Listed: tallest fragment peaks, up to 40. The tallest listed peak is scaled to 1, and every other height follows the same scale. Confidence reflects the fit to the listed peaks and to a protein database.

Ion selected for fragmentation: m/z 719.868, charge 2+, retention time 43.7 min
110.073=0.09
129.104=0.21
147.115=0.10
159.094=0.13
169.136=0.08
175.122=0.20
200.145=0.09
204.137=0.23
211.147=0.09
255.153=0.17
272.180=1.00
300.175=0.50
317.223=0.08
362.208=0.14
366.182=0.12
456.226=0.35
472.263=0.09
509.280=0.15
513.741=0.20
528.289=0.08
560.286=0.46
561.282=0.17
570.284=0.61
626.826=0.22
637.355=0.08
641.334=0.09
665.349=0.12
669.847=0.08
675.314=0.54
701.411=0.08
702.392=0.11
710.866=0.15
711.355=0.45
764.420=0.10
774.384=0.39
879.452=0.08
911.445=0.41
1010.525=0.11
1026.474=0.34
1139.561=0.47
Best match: WILDHVDGAQER
Reliability: confident, 99%
Mods: none; Chemical formula: C63H95N19O20; Calculated monoisotopic mass: 1437.7001 Da; Intensity explained: 79%; Backbone bonds with an ion: 8 of 11; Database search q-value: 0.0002; From protein: Glycerol kinase (glpK, A0A1D2L4W1); Protein positions: 143-154; Species: Brochothrix thermosphacta
Matched peaks:
110.073=0.09 immonium H
129.104=0.21 ?
147.115=0.10 ?
159.094=0.13 immonium W
169.136=0.08 ?
175.122=0.20 y1
200.145=0.09 ?
204.137=0.23 ?
211.147=0.09 ?
255.153=0.17 ?
272.180=1.00 a2
300.175=0.50 b2
317.223=0.08 ?
362.208=0.14 ?
366.182=0.12 int LDH
456.226=0.35 y8++
472.263=0.09 ?
509.280=0.15 ?
513.741=0.20 y9++
528.289=0.08 b4
560.286=0.46 y5
561.282=0.17 y10-H2O++
570.284=0.61 y10++
626.826=0.22 y11++
637.355=0.08 a5
641.334=0.09 ?
665.349=0.12 b5
669.847=0.08 ?
675.314=0.54 y6
701.411=0.08 ?
702.392=0.11 ?
710.866=0.15 parent-H2O++
711.355=0.45 parent-NH3++
764.420=0.10 b6
774.384=0.39 y7
879.452=0.08 b7
911.445=0.41 y8
1010.525=0.11 ?
1026.474=0.34 y9
1139.561=0.47 y10

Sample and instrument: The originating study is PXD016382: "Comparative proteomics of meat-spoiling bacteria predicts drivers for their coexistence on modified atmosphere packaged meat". Recorded for this sample: material: bacterial cells; medium: meat simulation medium; time: exponential growth phase. Proteins were digested with trypsin. How were the spectra acquired? On Q Exactive HF-X, using HCD.